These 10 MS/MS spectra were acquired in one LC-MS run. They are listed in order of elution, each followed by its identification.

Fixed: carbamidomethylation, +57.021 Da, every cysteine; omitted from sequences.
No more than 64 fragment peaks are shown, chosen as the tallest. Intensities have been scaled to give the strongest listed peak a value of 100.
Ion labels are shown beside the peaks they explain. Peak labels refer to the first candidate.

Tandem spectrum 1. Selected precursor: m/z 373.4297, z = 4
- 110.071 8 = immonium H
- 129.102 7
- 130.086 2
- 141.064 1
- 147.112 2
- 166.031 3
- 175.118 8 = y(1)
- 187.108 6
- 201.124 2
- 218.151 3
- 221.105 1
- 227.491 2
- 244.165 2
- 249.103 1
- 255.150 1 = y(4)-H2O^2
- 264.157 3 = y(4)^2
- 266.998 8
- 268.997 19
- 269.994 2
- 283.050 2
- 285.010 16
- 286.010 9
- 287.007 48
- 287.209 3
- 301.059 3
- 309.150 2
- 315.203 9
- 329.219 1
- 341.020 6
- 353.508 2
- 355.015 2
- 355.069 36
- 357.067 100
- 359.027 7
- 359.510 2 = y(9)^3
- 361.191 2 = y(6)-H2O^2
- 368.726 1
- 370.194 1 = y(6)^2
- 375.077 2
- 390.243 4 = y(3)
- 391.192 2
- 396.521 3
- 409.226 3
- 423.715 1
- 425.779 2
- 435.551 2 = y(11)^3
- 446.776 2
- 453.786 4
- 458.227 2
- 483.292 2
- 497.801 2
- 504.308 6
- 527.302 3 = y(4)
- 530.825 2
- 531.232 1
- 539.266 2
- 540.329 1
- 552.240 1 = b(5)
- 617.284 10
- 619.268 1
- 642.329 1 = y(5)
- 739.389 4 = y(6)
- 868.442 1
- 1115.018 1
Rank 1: ADVEHAEPDHSKR
Confidence: 90%
Calculated monoisotopic mass: 1489.6910 Da
Error: -0.9 ppm
Stretches of unproven order: A1-D2, V3-E4, A6-E7, S11-K12

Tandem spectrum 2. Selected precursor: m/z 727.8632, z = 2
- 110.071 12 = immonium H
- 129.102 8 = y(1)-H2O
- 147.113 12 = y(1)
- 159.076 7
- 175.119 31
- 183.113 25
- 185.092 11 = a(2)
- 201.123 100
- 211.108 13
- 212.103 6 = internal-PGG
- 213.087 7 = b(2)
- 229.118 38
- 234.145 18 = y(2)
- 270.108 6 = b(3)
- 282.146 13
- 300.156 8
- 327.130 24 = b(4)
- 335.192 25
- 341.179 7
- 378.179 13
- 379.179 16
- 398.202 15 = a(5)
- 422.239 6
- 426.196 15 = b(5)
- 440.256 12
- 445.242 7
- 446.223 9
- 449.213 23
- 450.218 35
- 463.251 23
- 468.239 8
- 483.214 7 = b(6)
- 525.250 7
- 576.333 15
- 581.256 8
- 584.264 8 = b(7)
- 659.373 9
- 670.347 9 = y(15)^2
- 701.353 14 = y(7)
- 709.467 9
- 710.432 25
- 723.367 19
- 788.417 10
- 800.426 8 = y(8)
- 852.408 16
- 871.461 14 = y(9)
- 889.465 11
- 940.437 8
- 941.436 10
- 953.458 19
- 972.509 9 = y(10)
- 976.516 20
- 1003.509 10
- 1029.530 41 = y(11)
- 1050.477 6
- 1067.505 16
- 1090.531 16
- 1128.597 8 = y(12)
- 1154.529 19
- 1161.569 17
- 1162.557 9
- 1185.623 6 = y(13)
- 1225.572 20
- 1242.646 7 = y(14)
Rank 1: DPGGVGTAVTAASHSK
Confidence: 99%
Calculated monoisotopic mass: 1453.7161 Da
Error: -2.9 ppm
Stretches of unproven order: T10-H14
Probably co-isolated: EVASNTEM(ox)IQTSK (2+, m/z 727.34): 229.118 [b(2)] | 300.156 [b(3)] | 335.192 [y(3)] | 463.251 [y(4)] | 576.333 [y(5)] | 723.367 [y(6)] | 852.408 [y(7)] | 953.458 [y(8)] | 1067.505 [y(9)] | 1154.529 [y(10)] | 1225.572 [y(11)]

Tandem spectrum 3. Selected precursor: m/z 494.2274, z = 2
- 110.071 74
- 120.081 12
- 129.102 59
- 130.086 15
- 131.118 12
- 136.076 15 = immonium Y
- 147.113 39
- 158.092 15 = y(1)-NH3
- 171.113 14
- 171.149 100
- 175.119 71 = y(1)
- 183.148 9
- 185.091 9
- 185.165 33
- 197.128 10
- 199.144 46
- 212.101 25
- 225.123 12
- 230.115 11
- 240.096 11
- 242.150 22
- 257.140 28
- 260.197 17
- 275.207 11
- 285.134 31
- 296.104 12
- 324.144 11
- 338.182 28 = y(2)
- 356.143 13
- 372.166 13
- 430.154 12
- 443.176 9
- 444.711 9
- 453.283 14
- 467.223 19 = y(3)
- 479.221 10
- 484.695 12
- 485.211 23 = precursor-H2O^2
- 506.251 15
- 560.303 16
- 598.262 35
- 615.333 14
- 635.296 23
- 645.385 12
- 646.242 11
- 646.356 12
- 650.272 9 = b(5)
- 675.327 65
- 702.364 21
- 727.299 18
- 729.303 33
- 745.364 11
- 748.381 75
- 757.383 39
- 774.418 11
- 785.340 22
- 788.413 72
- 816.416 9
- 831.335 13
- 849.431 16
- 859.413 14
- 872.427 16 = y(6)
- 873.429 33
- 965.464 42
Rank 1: DEYLEYR
Confidence: 90%
Calculated monoisotopic mass: 986.4345 Da
Error: +5.8 ppm
Stretches of unproven order: E2-L4

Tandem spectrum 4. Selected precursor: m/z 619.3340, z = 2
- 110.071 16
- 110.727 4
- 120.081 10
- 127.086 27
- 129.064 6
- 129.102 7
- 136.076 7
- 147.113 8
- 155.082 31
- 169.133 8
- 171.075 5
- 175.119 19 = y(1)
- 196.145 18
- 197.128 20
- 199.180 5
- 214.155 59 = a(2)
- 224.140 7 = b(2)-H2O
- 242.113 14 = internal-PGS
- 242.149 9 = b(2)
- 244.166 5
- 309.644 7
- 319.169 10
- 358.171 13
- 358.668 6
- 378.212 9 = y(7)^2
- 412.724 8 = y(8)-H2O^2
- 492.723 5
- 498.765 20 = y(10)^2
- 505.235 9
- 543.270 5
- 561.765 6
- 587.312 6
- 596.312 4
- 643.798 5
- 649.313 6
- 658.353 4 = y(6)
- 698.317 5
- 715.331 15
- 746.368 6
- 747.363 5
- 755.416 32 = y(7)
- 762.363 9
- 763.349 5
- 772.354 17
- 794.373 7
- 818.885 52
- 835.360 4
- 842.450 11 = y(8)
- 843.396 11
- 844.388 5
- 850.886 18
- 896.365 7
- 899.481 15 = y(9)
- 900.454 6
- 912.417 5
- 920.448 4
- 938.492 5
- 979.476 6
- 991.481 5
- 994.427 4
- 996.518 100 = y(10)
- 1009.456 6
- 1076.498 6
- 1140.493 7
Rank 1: QIPGSPANLANR
Confidence: 99%
Calculated monoisotopic mass: 1236.6575 Da
Error: -3.3 ppm
Stretches of unproven order: Q1-I2, A7-N11

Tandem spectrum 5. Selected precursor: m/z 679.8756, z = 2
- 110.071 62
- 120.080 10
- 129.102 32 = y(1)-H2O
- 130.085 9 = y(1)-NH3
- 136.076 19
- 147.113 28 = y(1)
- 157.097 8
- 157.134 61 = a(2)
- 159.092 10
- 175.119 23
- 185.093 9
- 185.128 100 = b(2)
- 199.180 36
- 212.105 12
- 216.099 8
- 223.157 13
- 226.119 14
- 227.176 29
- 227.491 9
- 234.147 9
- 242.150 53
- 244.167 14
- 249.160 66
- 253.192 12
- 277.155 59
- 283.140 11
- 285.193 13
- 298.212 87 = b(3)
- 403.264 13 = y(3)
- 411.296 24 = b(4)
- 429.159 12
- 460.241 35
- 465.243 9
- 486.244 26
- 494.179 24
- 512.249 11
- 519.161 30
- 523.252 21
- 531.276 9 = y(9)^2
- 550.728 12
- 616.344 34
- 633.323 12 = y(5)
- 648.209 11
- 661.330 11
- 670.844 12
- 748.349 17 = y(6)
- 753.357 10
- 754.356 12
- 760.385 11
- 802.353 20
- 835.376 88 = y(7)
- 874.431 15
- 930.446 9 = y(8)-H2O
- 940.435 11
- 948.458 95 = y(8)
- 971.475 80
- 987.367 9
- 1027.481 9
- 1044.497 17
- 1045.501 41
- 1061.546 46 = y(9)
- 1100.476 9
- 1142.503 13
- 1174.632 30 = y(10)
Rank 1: AILLISDDDKQK
Confidence: 99%
Calculated monoisotopic mass: 1357.7453 Da
Error: -6.4 ppm
Stretches of unproven order: A1-I2, K10-Q11
Probably co-isolated: YLIPNATQPESK (2+, m/z 680.86): 277.155 [b(2)] | 460.241 [y(4)] | 760.385 [y(7)] | 874.431 [y(8)] | 971.475 [y(9)]

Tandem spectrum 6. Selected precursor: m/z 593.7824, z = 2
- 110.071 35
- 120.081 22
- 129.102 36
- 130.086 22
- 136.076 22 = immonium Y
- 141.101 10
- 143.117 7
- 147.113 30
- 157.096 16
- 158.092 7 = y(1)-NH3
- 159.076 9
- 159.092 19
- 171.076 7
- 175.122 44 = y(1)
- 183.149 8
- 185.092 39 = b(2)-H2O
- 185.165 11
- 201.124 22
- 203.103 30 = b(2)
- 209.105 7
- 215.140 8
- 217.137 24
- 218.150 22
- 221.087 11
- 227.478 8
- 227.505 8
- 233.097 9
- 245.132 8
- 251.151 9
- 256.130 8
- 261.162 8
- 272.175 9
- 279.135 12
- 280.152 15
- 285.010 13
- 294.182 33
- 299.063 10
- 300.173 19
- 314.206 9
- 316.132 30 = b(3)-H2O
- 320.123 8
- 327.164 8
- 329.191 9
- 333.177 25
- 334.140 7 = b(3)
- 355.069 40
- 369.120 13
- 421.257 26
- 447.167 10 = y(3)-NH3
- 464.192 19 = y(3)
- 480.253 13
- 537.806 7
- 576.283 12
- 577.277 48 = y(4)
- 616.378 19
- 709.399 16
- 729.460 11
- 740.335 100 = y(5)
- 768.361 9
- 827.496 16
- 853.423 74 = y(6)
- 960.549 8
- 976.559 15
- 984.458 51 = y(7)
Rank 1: TTMLYICER
Confidence: 99%
Calculated monoisotopic mass: 1185.5522 Da
Error: -1.7 ppm
Stretches of unproven order: C7-E8

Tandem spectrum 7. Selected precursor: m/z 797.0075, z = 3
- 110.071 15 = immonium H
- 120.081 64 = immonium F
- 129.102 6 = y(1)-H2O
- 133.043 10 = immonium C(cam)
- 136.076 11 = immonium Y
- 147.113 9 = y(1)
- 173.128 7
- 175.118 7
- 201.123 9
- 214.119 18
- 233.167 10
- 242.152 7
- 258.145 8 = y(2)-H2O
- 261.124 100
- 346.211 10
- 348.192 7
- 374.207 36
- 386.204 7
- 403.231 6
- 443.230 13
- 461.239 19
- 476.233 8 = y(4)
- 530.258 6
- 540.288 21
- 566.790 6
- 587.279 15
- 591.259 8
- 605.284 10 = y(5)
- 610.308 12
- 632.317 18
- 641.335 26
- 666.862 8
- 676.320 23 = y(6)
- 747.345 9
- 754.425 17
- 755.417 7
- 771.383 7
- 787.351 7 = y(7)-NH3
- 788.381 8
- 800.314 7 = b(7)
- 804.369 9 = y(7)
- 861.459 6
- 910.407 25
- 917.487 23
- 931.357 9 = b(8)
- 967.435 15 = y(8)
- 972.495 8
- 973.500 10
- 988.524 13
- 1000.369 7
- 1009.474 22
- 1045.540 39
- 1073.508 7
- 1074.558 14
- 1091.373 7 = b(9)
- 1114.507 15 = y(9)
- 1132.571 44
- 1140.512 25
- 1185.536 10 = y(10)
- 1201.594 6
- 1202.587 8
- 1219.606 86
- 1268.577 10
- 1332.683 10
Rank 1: MHGNLCSMCLAFYQAEAEEK
Confidence: 99%
Calculated monoisotopic mass: 2388.0007 Da
Error: -0.0 ppm
Stretches of unproven order: M1-S7, A17-E19

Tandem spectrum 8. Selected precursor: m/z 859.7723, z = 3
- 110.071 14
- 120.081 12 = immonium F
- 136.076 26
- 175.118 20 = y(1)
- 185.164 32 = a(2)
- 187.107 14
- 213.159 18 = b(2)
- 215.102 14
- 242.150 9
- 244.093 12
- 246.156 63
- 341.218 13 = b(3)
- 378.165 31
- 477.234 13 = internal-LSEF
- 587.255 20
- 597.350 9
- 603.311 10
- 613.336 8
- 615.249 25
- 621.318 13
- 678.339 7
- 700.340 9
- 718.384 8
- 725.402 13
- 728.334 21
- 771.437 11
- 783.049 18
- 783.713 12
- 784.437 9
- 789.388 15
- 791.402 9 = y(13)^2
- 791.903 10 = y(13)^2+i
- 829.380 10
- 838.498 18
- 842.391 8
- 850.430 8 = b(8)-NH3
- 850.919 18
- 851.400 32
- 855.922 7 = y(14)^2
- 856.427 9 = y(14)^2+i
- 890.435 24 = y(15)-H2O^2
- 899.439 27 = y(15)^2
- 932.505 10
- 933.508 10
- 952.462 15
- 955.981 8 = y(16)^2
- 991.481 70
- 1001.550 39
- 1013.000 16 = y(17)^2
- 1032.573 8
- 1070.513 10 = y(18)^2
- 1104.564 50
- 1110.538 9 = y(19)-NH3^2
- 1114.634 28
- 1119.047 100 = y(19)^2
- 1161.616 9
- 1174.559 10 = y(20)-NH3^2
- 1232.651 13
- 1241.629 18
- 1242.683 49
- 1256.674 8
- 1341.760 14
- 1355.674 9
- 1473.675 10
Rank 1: VLQPDNLSEFESVVTERPQFSR
Confidence: 90%
Calculated monoisotopic mass: 2576.2871 Da
Error: +3.1 ppm
Stretches of unproven order: V1-L2, F10-S21

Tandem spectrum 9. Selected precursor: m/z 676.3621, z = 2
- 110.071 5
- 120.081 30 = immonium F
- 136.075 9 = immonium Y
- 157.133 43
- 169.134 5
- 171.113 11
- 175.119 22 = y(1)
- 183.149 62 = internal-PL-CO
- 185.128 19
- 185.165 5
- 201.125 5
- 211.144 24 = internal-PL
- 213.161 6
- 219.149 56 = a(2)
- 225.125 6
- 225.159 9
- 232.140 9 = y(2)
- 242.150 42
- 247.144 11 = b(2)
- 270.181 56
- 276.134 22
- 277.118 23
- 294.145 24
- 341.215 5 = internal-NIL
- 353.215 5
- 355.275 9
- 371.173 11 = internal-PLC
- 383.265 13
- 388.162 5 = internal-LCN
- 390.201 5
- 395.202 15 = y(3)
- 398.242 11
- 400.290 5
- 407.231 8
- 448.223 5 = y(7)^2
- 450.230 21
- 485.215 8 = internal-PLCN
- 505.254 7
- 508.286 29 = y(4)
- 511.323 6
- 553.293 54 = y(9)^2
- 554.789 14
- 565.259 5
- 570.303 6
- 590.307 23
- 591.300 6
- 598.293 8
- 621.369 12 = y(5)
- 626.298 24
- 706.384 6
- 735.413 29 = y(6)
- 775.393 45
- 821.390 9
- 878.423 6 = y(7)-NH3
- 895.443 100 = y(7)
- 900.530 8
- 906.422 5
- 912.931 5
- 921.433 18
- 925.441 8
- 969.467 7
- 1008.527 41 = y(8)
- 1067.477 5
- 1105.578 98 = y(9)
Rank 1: FVPLCNILYGR
Confidence: 99%
Calculated monoisotopic mass: 1350.7118 Da
Error: -1.6 ppm
Stretches of unproven order: F1-V2

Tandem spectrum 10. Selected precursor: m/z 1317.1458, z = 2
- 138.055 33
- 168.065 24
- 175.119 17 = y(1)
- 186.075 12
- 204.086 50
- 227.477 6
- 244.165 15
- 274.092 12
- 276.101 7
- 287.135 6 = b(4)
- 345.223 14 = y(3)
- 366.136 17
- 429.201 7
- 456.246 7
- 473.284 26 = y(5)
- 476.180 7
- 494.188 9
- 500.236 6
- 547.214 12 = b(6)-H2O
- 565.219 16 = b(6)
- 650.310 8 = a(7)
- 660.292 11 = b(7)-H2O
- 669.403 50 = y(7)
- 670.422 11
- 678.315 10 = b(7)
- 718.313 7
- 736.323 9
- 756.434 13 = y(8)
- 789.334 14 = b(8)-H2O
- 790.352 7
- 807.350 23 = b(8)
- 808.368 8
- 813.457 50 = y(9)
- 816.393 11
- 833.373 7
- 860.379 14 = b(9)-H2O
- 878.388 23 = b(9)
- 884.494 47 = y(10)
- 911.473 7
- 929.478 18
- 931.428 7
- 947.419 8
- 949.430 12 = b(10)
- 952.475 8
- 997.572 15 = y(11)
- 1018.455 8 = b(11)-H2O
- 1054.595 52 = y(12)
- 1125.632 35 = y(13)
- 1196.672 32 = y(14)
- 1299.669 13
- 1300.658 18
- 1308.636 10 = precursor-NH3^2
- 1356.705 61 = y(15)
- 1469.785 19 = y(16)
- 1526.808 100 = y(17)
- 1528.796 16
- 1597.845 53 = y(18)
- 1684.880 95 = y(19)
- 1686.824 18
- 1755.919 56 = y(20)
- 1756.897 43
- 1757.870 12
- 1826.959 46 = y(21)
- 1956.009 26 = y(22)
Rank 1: AAGSYDLEAASAGLCAAGLAGSPVGAGLR
Confidence: 99%
Calculated monoisotopic mass: 2632.2915 Da
Error: -5.5 ppm
Stretches of unproven order: A1-S4, Y5-D6, P23-V24, G25-A26, G27-L28

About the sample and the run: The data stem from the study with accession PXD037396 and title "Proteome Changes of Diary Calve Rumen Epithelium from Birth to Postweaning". Sample organism: Bos taurus. Proteolysis: trypsin. How were the spectra acquired? On Q Exactive HF, using HCD.